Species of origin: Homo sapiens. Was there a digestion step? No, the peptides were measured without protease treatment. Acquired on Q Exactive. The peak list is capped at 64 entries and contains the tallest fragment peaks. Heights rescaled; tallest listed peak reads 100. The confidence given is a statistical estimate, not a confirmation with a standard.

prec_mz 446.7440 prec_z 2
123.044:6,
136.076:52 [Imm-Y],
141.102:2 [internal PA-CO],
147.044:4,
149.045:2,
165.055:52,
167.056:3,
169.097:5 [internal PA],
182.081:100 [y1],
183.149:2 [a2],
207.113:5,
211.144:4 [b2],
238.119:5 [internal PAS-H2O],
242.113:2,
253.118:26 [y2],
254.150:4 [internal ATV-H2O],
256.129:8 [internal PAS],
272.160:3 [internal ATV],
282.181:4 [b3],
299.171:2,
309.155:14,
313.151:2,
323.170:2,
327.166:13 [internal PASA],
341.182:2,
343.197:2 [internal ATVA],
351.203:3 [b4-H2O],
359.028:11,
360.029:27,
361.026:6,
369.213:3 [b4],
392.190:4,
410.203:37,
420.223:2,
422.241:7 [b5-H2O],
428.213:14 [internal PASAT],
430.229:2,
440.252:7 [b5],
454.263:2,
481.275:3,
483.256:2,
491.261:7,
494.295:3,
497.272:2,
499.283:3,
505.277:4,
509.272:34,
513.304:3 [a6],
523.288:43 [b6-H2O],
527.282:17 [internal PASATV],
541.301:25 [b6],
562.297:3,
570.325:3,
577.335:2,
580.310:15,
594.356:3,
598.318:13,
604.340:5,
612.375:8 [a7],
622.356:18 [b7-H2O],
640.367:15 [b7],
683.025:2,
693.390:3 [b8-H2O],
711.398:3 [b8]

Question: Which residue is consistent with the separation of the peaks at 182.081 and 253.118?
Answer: The match is alanine (A): gap 71.037, residue mass 71.037.

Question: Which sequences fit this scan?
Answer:
1. IPASATVAY	highly likely